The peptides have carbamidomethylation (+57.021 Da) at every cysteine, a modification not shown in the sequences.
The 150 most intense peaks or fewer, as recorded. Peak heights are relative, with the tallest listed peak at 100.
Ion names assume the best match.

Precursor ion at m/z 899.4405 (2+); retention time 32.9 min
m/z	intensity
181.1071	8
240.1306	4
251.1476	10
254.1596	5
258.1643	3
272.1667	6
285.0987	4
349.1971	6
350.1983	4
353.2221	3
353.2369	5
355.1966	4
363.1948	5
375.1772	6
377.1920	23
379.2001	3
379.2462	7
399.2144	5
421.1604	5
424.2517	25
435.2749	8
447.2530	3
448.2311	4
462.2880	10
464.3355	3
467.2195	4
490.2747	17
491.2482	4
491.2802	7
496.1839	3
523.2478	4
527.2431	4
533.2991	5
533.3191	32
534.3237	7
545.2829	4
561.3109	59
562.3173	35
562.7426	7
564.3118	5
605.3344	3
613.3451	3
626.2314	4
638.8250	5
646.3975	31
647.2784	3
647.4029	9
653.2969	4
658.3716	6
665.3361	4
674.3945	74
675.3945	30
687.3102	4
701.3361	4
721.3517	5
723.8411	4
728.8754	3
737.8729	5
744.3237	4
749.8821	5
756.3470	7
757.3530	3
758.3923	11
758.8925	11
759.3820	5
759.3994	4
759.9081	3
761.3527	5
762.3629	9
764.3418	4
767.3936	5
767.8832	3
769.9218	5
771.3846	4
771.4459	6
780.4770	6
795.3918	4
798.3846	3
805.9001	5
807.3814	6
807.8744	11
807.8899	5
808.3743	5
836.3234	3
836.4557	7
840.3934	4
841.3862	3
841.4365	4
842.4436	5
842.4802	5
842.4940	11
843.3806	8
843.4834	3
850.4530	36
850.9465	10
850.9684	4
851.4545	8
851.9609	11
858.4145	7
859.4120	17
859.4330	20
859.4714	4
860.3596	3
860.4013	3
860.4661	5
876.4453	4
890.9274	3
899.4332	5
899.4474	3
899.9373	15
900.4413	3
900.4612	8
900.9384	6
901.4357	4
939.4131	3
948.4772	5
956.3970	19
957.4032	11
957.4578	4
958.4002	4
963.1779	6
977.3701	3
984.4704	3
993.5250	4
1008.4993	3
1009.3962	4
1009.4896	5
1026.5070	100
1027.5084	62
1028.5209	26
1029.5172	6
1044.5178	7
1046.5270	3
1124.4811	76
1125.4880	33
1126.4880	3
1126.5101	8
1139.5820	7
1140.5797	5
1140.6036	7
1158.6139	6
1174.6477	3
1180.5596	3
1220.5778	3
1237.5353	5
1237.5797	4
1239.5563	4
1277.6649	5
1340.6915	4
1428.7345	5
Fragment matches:
240.13  int(PAA)
251.15  int(HI)
254.16  y2-H2O+
272.17  y2+
353.22  b4+
377.19  int(PAAH)
421.16  y3-H2O+
424.25  b5+
490.27  int(PAAHI)
491.28  int(PAAHI) 13C
496.18  y4+
533.32  a6+
534.32  a6+ 13C
561.31  b6+
562.32  b6+ 13C
562.74  y10++
638.83  y12-H3PO4++
646.40  a7+
647.40  a7+ 13C
674.39  b7+
675.39  b7+ 13C
758.39  y15-H3PO4++
758.89  y15-H3PO4++ 13C
759.40  y15-H3PO4++ 13C2
759.91  y15-H3PO4++ 13C3
761.35  y7-H3PO4+
771.45  b8+
798.38  y15-H2O++
807.38  y15++
807.89  y15++ 13C
842.49  b9+
850.45  precursor-H3PO4++
858.41  y8-H3PO4+
890.93  precursor-NH3++
899.43  precursor++
956.40  y8+
957.40  y8+ 13C
958.40  y8+ 13C2
1026.51  y10-H3PO4+
1027.51  y10-H3PO4+ 13C
1028.52  y10-H3PO4+ 13C2
1029.52  y10-H3PO4+ 13C3
1124.48  y10+
1125.49  y10+ 13C
1126.49  y10+ 13C2
1139.58  y11-H3PO4+
1140.58  y11-H3PO4+ 13C
1237.58  y11+
1428.73  b15-H3PO4+
Proposed peptide: ALPAAHIPAPPHEGS[Phospho]PR
Match probability: 90%
Modifications: phosphorylation on S15
Elemental formula: C77H121N24O24P
Theoretical neutral mass: 1796.8723 Da
Error: -3.3 ppm
Bond coverage: 9 of 16
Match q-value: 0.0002
Species: Homo sapiens
Residues whose order the peaks leave open: A1-L2, P3-A4, P10-E13, G14-S15, P16-R17

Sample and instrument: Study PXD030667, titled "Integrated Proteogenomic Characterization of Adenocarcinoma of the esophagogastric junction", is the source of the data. The sample under study is from Homo sapiens. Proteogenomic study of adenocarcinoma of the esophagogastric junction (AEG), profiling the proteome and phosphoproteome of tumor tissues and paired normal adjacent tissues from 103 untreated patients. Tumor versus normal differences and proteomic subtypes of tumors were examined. The digestion used trypsin. Acquisition instrument: autoflex.